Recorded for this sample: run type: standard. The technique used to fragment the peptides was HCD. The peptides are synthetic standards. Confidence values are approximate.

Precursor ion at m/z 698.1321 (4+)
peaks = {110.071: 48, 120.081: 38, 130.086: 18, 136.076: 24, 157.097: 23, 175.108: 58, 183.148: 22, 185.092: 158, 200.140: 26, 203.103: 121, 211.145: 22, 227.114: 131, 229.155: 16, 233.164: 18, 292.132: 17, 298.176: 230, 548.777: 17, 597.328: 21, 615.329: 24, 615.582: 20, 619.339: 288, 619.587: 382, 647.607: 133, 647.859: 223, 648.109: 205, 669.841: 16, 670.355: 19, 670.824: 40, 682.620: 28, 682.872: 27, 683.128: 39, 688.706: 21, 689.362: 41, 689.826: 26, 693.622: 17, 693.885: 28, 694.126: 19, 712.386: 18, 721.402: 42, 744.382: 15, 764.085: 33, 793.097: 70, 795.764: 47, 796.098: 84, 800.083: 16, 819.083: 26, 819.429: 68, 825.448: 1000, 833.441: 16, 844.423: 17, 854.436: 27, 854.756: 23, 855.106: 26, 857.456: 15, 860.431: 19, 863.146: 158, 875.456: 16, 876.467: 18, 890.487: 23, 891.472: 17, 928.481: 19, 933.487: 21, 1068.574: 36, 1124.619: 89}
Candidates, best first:
  TTLPSQGPLQRPSRLVFTDVANAIHA	toss-up
Peak annotations: immonium H = 110.071, immonium F = 120.081, a2 = 175.108, internal LP-CO = 183.148, b2-H2O = 185.092, b2 = 203.103, internal LP = 211.145, y2 = 227.114, b3-H2O = 298.176, y23(4+) = 619.339, y23(4+) M+1 = 619.587, y24(4+) = 647.607, y24(4+) M+1 = 647.859, y24(4+) M+2 = 648.109, prec-H2O(4+) = 693.622, prec-NH3(4+) = 693.885, y20(3+) = 721.402, y21(3+) = 764.085, y22(3+) = 793.097, y23(3+) = 825.448, y24(3+) = 863.146, b21-NH3(2+) = 1124.619